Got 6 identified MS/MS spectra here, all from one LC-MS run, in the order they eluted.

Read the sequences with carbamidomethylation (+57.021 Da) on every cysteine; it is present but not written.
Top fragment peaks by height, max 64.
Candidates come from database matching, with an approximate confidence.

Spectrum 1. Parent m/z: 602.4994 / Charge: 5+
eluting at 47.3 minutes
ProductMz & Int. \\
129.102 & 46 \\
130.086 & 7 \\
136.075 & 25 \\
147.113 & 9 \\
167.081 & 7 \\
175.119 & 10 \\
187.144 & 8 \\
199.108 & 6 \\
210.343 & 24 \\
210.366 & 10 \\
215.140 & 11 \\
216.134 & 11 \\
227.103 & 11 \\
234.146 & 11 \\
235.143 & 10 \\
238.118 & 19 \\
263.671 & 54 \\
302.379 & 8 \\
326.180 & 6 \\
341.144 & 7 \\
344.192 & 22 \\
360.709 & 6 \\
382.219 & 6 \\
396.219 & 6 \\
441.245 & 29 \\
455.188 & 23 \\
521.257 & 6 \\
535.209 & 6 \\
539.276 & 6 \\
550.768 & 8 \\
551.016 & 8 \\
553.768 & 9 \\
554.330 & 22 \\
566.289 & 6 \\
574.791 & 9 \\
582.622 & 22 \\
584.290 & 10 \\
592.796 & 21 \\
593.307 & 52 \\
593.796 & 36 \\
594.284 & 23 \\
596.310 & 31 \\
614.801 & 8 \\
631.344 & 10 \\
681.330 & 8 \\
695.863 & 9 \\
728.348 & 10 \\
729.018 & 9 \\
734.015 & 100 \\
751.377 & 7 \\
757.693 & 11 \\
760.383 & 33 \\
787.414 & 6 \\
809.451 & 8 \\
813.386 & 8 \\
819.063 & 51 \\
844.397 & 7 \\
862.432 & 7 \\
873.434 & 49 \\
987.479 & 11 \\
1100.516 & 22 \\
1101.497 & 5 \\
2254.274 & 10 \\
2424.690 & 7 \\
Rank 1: SKQPLPSAPENNPEEELASKQKNEESK (prob. 99%)
Molecular formula: C126H206N36O49
Protein: Aurora kinase A (AURKA, O14965)
Stretches of unproven order: S1-K2, P6-S7, P9-E10, P13-E14, S19-K20, Q21-E25
Interpreted peaks: 129.102: y1-H2O | 130.086: y1-NH3 | 147.113: y1 | 199.108: b2-NH3 | 216.134: b2 | 227.103: int(PE) | 234.146: y2 | 326.180: b3-H2O | 341.144: int(PEN) | 344.192: b3 | 360.709: b7-H2O 2+ | 396.219: b8-H2O 2+ | 441.245: b4 | 455.188: int(PENN) | 539.276: y9 2+ | 554.330: b5 | 566.289: b11-H2O 2+ | 574.791: y10 2+ | 582.622: y15 3+ | 631.344: y11 2+ | 695.863: y12 2+ | 734.015: y19 3+ | 751.377: y13-H2O 2+ | 757.693: y20 3+ | 760.383: y13 2+ | 809.451: b8 | 819.063: y22 3+ | 862.432: y7 | 873.434: y15 2+ | 987.479: y17 2+ | 1100.516: y19 2+

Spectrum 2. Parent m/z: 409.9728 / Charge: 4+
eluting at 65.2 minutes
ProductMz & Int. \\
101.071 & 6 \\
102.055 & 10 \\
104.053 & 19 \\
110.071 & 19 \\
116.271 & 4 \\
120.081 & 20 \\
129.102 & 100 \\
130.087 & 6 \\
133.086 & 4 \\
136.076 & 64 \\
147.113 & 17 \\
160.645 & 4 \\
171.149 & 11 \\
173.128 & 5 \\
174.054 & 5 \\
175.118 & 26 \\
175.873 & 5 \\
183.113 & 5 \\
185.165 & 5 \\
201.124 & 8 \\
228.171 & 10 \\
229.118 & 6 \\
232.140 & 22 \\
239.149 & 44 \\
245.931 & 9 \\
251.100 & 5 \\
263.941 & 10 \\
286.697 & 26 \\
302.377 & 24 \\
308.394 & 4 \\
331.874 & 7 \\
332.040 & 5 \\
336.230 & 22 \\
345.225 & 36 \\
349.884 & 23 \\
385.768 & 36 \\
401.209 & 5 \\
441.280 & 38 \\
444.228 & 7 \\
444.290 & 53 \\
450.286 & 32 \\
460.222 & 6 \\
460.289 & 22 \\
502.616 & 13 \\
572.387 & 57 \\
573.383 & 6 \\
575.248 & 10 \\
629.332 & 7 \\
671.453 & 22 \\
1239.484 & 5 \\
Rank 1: MKAEDYEVVKVIGR (prob. 99%)
Molecular formula: C72H121N19O22S
Protein: Rho-associated protein kinase 1 (ROCK1, Q13464)
Stretches of unproven order: K2-E4
Interpreted peaks: 102.055: imm E | 104.053: imm M | 136.076: imm Y | 175.118: y1 | 201.124: int(EV-CO) | 228.171: int(VK) | 229.118: int(EV) | 232.140: y2 | 286.697: y5 2+ | 336.230: y6 2+ | 345.225: y3 | 385.768: y7 2+ | 441.280: y8-H2O 2+ | 444.290: y4 | 450.286: y8 2+ | 460.222: b4 | 502.616: y13 3+ | 572.387: y5 | 575.248: b5 | 671.453: y6

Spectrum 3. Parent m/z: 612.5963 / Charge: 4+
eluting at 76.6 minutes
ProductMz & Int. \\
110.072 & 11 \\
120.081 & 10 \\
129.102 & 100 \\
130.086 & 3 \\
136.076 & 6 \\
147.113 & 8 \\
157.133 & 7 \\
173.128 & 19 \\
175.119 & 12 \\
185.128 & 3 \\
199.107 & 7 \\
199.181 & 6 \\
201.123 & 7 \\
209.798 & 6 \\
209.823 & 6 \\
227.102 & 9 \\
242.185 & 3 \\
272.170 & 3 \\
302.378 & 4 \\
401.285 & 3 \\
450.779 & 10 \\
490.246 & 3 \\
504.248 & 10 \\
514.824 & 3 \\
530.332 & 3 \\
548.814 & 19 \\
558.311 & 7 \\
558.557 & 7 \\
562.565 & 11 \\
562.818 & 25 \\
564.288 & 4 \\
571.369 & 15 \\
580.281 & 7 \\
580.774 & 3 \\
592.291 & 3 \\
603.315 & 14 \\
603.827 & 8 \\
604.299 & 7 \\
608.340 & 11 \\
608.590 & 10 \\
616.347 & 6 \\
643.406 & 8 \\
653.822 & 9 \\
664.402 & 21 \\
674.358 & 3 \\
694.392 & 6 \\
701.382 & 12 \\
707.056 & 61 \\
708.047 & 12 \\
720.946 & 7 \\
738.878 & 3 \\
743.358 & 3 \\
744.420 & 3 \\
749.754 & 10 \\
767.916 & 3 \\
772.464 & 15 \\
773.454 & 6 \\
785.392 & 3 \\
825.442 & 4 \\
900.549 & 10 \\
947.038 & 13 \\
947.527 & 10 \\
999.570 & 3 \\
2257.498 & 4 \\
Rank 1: SLKPESGGNHIADLKKEIEILR (prob. 99%)
Molecular formula: C107H183N31O34
Protein: Tyrosine-protein kinase JAK1 (JAK1, P23458)
Stretches of unproven order: S1-L2, P4-E5, S6-H10, A12-D13
Interpreted peaks: 110.072: imm H | 173.128: a2 | 175.119: y1 | 201.123: b2 | 401.285: y3 | 450.779: y7 2+ | 504.248: b10 2+ | 514.824: y8 2+ | 530.332: y4 | 562.565: y20 4+ | 562.818: y20 4+ 13C | 571.369: y9 2+ | 608.340: precursor-NH3 4+ | 608.590: precursor-NH3 4+ 13C | 643.406: y5 | 653.822: b13 2+ | 664.402: y11 2+ | 707.056: y19 3+ | 720.946: y12 2+ | 749.754: y20 3+ | 772.464: y6 | 900.549: y7 | 947.038: y17 2+

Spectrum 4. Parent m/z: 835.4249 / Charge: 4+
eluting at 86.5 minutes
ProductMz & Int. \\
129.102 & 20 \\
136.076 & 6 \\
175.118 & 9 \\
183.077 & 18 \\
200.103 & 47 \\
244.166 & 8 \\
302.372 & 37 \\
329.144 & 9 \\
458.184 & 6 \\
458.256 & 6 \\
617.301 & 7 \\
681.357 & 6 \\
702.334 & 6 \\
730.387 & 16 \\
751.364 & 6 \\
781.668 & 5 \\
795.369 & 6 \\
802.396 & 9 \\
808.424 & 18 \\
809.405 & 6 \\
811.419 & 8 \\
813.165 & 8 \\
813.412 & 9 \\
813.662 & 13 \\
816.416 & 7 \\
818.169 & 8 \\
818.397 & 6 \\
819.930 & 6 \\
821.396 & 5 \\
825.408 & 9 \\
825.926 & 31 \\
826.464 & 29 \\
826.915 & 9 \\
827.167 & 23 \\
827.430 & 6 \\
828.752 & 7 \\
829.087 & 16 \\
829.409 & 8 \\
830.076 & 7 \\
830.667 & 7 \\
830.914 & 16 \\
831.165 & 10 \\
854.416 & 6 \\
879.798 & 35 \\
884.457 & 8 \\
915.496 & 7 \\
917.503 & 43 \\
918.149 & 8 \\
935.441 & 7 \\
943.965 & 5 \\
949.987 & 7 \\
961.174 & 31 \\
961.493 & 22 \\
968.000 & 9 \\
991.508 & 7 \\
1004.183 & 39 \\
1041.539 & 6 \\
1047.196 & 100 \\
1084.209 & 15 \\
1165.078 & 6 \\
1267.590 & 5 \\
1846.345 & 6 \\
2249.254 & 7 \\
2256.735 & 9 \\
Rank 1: AQEEMISELRQQKFYLETQAGKLEAQNR (prob. 90%)
Molecular formula: C143H232N42O48S
Protein: Citron Rho-interacting kinase (CIT, O14578)
Stretches of unproven order: A1-Q2, S7-K13, F14-A20, G21-K22, E24-N27
Interpreted peaks: 136.076: imm Y | 175.118: y1 | 183.077: b2-NH3 | 200.103: b2 | 329.144: b3 | 458.184: b4 | 458.256: y8 2+ | 617.301: y5 | 730.387: y6 | 802.396: y14-NH3 2+ | 830.914: precursor-H2O 4+ | 831.165: precursor-NH3 4+ | 879.798: y22 3+ | 884.457: y15 2+ | 915.496: y8 | 917.503: y23 3+ | 961.174: y24 3+ | 1004.183: y25 3+ | 1047.196: y26 3+

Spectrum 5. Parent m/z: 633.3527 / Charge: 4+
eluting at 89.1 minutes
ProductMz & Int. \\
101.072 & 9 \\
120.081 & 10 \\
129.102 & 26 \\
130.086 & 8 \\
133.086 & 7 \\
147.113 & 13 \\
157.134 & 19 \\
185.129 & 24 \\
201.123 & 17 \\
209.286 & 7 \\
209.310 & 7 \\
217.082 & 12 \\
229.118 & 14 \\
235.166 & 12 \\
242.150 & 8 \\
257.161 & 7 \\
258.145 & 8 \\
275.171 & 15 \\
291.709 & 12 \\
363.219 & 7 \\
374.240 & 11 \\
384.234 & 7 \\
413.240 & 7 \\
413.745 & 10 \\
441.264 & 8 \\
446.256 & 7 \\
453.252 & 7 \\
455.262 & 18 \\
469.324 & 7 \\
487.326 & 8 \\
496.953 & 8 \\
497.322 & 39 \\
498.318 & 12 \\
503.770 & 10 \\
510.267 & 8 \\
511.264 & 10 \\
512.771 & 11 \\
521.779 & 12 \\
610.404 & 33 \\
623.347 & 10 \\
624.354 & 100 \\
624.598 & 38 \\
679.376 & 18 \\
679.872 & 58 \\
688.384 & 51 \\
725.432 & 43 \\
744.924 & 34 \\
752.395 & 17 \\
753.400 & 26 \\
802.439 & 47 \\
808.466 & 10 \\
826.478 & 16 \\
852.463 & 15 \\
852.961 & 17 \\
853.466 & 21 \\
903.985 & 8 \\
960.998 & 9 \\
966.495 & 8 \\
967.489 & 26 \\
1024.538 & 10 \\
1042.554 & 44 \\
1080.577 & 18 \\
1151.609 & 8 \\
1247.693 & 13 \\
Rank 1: VRQLLDTTDIQGEEFAKVIVQK (prob. 99%)
Molecular formula: C112H188N30O36
Protein: Receptor-interacting serine/threonine-protein kinase 2 (RIPK2, O43353)
Stretches of unproven order: V1-Q3, G12-V18
Interpreted peaks: 101.072: imm Q | 120.081: imm F | 129.102: y1-H2O | 130.086: y1-NH3 | 147.113: y1 | 201.123: int(LD-CO) | 217.082: int(DT) | 229.118: int(LD) | 242.150: int(QL) | 257.161: y2-H2O | 258.145: y2-NH3 | 275.171: y2 | 363.219: b6 2+ | 374.240: y3 | 384.234: b3 | 413.745: b7 2+ | 455.262: b8-H2O 2+ | 469.324: a4 | 487.326: y4 | 496.953: y13 3+ | 497.322: b4 | 512.771: b9-H2O 2+ | 521.779: b9 2+ | 610.404: b5 | 624.354: y11 2+ | 679.376: y12-H2O 2+ | 679.872: y12-NH3 2+ | 688.384: y12 2+ | 725.432: b6 | 744.924: y13 2+ | 802.439: y14 2+ | 808.466: b7-H2O | 826.478: b7 | 852.961: y15 2+ | 853.466: y15 2+ 13C | 960.998: y17 2+ | 1024.538: b9-H2O | 1042.554: b9 | 1247.693: y11

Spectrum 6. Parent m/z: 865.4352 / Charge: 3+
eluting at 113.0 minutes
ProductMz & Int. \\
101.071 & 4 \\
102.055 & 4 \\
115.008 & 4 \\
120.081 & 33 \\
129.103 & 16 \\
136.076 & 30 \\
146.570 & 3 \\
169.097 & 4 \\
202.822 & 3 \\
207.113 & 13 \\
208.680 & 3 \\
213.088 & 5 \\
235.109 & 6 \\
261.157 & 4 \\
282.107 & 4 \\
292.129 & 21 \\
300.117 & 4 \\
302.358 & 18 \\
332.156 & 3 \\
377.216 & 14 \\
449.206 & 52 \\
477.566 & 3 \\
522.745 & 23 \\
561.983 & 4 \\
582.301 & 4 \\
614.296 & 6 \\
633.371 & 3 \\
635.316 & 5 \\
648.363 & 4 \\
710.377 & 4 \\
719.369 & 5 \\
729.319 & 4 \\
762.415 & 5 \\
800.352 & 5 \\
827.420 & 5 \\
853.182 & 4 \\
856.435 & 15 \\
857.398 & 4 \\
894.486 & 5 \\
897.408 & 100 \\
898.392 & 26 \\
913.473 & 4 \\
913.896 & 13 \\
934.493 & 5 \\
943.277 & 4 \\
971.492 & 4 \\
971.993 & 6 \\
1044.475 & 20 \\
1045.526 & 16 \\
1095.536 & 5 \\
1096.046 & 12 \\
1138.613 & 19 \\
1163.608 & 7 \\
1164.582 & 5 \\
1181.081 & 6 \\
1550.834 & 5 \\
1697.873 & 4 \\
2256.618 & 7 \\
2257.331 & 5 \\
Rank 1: YAGLTFPKLFPDSLFPADSEHNK (prob. 99%)
Molecular formula: C122H176N28O35
Protein: Mitogen-activated protein kinase 10 (MAPK10, P53779)
Stretches of unproven order: Y1-A2, T5-F6, P7-F10, P11-S13, S19-H21, N22-K23
Interpreted peaks: 102.055: imm E | 120.081: imm F | 129.103: y1-H2O | 136.076: imm Y | 169.097: int(PA) | 207.113: a2 | 213.088: int(PD) | 235.109: b2 | 261.157: y2 | 292.129: b3 | 449.206: y8 2+ | 522.745: y9 2+ | 614.296: y5 | 635.316: b6-H2O | 710.377: b13-H2O 2+ | 719.369: b13 2+ | 729.319: y6 | 800.352: y7 | 897.408: y8 | 971.492: y17 2+ | 971.993: y17 2+ 13C | 1044.475: y9 | 1095.536: y19 2+ | 1138.613: b10 | 1550.834: b14 | 1697.873: b15

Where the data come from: Taxonomy: Homo sapiens. The sample: material: cultured breast cancer cells. The protein sample was treated with trypsin for digestion. Fragmentation type: HCD.